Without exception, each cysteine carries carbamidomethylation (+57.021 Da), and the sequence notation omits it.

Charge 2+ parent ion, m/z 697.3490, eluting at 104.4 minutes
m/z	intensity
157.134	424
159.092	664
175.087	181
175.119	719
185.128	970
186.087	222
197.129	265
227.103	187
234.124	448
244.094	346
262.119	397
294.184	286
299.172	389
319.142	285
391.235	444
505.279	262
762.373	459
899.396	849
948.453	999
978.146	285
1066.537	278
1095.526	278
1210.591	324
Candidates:
1) IANFWQENPFK, probability 0.99
PTMs: none; Elemental formula: C67H92N16O17; Error: +0.6 ppm
Assigned peaks:
| m/z | ion |
|---|---|
| 294.184 | y2 |
| 391.235 | y3 |
| 505.279 | y4 |
| 762.373 | y6 |
| 948.453 | y7 |
| 1095.526 | y8 |
| 185.128 | b2 |
| 299.172 | b3 |
| 157.134 | a2 |
| 186.087 | internal-AN |
| 234.124 | internal-NF-CO |
| 244.094 | internal-EN |
| 262.119 | internal-NF |
| 159.092 | imm W |

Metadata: Sample conditions: organism: Thalassiosira pseudonana; strain: CCMP1335; material: whole cells; treatment: cobalt added (no zinc); time: log phase; medium: EDTA-buffered trace metal seawater medium. Protease for the digest: trypsin. The mass spectrometer used for acquisition was Q Exactive.